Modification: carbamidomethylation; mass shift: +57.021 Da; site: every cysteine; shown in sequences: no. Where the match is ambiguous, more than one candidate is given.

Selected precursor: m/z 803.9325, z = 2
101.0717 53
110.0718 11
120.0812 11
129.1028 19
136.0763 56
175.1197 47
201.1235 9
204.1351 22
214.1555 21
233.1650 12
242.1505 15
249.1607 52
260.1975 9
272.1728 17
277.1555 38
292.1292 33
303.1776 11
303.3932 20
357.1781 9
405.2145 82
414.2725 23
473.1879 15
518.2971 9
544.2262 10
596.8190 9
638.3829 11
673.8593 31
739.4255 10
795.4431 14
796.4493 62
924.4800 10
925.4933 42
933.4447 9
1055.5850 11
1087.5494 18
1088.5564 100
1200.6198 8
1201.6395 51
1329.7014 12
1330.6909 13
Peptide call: IFPGHGNVIEEPIGK
Conf.: 0.90
Mods: none; Precursor mass error: -0.6 ppm; Intensity explained: 15%; Cleavages seen: 5 of 14; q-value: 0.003; Protein match: Beta-lactamase-like protein 2 homolog (CG12375, Q9VLS9); Protein positions: 194-208; Species: Drosophila melanogaster; Order not shown by the fragments: I1-F2, P3-G4, G6-E11, P12-I13, G14-K15
Explained peaks: y13^2 at 673.8593, y4 at 414.2725, y2 at 204.1351, y1-H2O at 129.1028, a2 at 233.1650, y10 at 1055.5850, Imm-H at 110.0718, Imm-F at 120.0812, y11^2 at 596.8190

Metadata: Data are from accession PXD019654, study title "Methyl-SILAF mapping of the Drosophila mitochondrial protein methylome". This one is from Drosophila melanogaster. The proteins underwent trypsin digestion. Method used for fragmentation: HCD.